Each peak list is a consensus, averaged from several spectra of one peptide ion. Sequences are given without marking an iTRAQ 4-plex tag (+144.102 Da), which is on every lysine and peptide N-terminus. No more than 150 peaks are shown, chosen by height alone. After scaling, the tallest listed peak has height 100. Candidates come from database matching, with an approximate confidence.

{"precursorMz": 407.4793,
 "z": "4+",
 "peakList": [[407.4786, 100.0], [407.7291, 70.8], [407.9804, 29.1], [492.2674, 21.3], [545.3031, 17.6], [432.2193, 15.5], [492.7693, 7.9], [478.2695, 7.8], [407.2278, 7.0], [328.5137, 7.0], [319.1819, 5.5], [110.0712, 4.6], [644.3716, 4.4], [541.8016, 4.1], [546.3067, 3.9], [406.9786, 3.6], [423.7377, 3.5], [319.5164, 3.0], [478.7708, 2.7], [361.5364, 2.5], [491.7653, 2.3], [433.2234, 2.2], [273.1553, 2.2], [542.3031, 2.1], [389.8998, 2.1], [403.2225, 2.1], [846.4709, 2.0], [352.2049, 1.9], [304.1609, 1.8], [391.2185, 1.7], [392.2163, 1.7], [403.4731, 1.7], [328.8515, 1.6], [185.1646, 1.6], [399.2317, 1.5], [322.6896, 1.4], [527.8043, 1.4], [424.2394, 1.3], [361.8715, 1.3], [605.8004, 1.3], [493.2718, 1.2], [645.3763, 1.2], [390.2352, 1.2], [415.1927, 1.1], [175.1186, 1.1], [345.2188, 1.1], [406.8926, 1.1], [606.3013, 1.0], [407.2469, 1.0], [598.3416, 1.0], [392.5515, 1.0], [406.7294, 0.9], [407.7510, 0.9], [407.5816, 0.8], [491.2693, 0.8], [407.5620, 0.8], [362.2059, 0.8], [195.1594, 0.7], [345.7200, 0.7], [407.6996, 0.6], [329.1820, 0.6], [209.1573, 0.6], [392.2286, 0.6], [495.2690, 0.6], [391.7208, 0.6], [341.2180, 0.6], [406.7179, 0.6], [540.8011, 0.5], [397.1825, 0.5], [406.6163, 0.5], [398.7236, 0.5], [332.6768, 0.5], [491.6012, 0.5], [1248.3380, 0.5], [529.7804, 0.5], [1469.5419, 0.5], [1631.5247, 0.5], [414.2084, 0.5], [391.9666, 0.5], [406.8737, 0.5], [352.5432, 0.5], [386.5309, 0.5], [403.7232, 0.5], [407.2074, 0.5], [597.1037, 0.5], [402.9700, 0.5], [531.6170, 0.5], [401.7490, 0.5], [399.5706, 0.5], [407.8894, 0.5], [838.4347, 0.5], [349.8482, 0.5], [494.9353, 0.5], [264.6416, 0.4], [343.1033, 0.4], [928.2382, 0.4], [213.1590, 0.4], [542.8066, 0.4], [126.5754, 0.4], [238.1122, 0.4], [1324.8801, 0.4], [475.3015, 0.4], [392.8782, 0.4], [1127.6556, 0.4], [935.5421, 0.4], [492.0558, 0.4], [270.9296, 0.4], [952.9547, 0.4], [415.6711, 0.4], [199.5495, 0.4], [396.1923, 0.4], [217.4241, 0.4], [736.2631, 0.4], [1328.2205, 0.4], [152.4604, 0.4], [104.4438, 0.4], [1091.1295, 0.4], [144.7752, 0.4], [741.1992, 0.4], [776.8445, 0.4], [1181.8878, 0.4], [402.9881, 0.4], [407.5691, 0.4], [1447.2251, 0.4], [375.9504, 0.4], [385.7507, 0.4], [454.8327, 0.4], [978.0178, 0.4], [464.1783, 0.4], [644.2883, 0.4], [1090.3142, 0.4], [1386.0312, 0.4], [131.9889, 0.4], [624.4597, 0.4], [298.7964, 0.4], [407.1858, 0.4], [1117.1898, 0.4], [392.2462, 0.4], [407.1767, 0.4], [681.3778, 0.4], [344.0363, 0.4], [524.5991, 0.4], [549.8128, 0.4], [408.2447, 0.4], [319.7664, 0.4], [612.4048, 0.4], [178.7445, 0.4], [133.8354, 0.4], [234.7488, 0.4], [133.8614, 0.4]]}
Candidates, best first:
#1 KYHEHVIQER	near certain, 99%
Mods: only the fixed ones
Chemical formula: C67[13C]6H115N21[15N]2O19
Calculated monoisotopic mass: 1625.8882 Da
Matched intensity: 58%
Bonds covered: 8 of 9
Identified fragments: 110.0712 [Imm-H], 175.1186 [y1], 185.1646 [VI-CO internal], 209.1573 [b1++], 213.1590 [VI internal], 264.6416 [y4-NH3++], 273.1553 [y4++], 304.1609 [y2], 322.6896 [y5++], 328.5137 [b5+++], 328.8515 [b5+++ M+1], 329.1820 [b5+++ M+2], 341.2180 [VIQ internal], 349.8482 [y8+++], 361.5364 [b6+++], 361.8715 [b6+++ M+1], 362.2059 [b6+++ M+2], 391.2185 [y6++], 391.7208 [y6++ M+1], 392.2286 [y6++ M+2], 399.2317 [b7+++], 399.5706 [b7+++ M+1], 403.2225 [p-NH3++++], 403.4731 [p-NH3++++ M+1], 403.7232 [p-NH3++++ M+2], 407.4786 [p++++], 414.2084 [y3-H2O], 415.1927 [y3-NH3], 423.7377 [b4++], 424.2394 [b4++ M+1], 432.2193 [y3], 433.2234 [y3 M+1], 478.2695 [HVIQ internal], 492.2674 [b5++], 492.7693 [b5++ M+1], 493.2718 [b5++ M+2], 541.8016 [b6++], 542.3031 [b6++ M+1], 542.8066 [b6++ M+2], 545.3031 [y4], 546.3067 [y4 M+1], 598.3416 [b7++], 605.8004 [y9++], 606.3013 [y9++ M+1], 644.3716 [y5], 645.3763 [y5 M+1], 846.4709 [b4]

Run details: Material from Plasmodium falciparum was analysed. Fragmentation type: HCD.